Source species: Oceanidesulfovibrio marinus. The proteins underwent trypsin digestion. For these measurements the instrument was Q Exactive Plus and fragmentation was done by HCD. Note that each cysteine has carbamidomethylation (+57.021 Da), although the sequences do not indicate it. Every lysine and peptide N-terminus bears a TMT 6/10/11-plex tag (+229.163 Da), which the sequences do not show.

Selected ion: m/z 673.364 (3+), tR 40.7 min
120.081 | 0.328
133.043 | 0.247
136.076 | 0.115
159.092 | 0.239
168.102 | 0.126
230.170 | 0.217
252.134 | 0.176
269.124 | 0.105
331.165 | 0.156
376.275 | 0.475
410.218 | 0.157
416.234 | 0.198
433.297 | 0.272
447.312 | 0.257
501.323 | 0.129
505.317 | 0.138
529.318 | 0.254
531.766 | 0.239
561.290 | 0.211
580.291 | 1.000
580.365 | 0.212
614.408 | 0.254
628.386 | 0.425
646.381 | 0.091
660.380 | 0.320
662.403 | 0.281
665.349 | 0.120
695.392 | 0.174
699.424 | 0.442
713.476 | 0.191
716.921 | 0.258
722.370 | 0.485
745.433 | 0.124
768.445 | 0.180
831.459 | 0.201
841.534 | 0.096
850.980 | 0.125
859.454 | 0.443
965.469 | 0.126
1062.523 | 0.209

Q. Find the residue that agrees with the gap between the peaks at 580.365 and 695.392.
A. They sit 115.027 apart, and that matches aspartate (D) (residue mass 115.027).

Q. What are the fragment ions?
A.
| m/z | ion |
|---|---|
| 376.275 | y1 |
| 433.297 | y2 |
| 580.365 | y3 |
| 695.392 | y4 |
| 501.323 | b3 |
| 614.408 | b4 |
| 713.476 | b5 |
| 841.534 | b6 |
| 120.081 | Imm-F |
| 136.076 | Imm-Y |
| 230.170 | cleaved tag |

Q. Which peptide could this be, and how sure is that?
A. AVTIVQGM(+15.99)DYDFGK, 99%
Probable second peptide in the scan: ADLVACPPGWGCEK (3+, m/z 673.35): b2 416.234, y2 505.317, b3 529.318, b4 628.386, y3 665.349, b5 699.424, y4 722.370, b6 859.454, y6 965.469, y7 1062.523